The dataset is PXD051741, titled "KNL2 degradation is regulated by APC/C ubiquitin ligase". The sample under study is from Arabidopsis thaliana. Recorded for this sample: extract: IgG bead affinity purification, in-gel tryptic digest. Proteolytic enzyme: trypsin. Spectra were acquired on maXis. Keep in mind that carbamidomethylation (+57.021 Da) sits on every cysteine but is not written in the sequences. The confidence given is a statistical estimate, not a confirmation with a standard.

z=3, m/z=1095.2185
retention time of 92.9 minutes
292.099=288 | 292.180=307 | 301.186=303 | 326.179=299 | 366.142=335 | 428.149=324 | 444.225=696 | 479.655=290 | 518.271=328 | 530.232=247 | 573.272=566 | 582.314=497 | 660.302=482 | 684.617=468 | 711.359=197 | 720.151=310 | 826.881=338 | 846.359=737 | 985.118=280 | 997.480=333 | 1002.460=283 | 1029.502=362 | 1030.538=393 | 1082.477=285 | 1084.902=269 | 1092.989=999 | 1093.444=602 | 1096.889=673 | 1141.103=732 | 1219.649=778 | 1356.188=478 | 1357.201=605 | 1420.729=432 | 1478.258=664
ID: AQMIESGEGVDWALAEALAFATLVVEGNHVR (prob. 0.60); alternatively none of these (prob. 0.40)
Peak assignments:
mz,ion
582.314,y5
711.359,y6
1219.649,y23 2+
1356.188,y26 2+
1420.729,y27 2+
444.225,b4
573.272,b5
660.302,b6
846.359,b8
1002.460,b10